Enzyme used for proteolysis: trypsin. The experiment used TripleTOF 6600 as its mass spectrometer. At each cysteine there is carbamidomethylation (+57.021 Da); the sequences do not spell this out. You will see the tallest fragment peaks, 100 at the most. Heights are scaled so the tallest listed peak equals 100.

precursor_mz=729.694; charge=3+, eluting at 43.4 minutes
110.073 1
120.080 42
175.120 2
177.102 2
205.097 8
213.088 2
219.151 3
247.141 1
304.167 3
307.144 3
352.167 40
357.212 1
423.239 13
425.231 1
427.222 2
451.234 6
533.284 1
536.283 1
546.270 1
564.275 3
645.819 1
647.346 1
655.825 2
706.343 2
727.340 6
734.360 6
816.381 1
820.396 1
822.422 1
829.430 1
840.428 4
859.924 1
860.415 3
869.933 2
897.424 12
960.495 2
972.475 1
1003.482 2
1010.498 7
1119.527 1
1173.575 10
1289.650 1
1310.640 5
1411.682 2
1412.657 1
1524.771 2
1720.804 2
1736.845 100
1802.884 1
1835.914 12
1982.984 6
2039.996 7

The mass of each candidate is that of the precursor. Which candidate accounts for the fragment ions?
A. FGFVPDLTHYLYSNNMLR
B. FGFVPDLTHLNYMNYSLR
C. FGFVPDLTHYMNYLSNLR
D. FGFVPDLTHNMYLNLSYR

A.

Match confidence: confident, 99%
Interpreted peaks:
- Imm-H, 110.073
- Imm-F, 120.080
- y1, 175.120
- a2, 177.102
- b2, 205.097
- int(PD), 213.088
- int(GFV), 304.167
- b3, 352.167
- a4, 423.239
- int(PDLT), 427.222
- b4, 451.234
- y4, 533.284
- int(PDLTH), 564.275
- b11(2+), 645.819
- y10(2+), 655.825
- y11(2+), 706.343
- int(PDLTHY), 727.340
- y6, 734.360
- y13(2+), 820.396
- y14-18(2+), 859.924
- y14-17(2+), 860.415
- y7, 897.424
- y8, 1010.498
- y9, 1173.575
- y10, 1310.640
- y11, 1411.682
- y12, 1524.771
- y14, 1736.845
- y15, 1835.914
- y16, 1982.984
- y17, 2039.996